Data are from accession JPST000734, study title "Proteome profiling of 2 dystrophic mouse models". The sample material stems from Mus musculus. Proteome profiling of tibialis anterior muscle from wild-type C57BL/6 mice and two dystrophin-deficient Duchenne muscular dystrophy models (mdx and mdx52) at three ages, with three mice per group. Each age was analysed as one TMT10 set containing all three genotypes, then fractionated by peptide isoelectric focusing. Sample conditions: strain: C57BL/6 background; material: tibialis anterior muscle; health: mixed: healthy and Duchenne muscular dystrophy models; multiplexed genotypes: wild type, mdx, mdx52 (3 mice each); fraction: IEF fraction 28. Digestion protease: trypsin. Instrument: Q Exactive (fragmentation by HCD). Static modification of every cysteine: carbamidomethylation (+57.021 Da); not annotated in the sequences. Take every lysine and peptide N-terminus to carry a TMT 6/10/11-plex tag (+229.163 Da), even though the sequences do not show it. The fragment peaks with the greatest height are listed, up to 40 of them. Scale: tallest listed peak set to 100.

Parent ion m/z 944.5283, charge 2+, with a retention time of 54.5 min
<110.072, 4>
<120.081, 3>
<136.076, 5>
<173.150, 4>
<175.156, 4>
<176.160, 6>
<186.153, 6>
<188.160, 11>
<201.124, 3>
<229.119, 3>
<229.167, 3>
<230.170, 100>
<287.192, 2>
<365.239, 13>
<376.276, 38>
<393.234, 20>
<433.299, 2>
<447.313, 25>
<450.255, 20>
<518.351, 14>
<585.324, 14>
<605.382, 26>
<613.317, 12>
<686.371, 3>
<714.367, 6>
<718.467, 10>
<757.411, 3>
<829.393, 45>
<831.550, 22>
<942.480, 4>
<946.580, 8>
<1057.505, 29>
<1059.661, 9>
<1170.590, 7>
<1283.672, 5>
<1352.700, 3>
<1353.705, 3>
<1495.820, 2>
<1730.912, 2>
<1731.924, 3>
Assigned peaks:
376.276  y1 +K
447.313  y2 +A
518.351  y3 +A
605.382  y4 +S
718.467  y5 +L
831.550  y6 +L
946.580  y7 +D
1059.661  y8 +I
1495.820  y12
393.234  b1 +Y
450.255  b2 +G
613.317  b3 +Y
714.367  b4 +T
829.393  b5 +D
942.480  b6 +I
1057.505  b7 +D
1170.590  b8 +L
1283.672  b9 +L
1352.700  b10-H2O
365.239  a1
585.324  a3
686.371  a4
201.124  internal LS
229.119  internal DI
136.076  immonium Y
230.170  whole tag
1353.705  b10-H2O M+1
Rank 1: YGYTDIDLLSAAK (0.99)
Chemical formula: C81[13C]8H140N16[15N]2O26 | Theoretical neutral mass: 1887.0395 Da | Share of listed intensity explained: 89% | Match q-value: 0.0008 | Organism: Mus musculus | Order taken from the database: none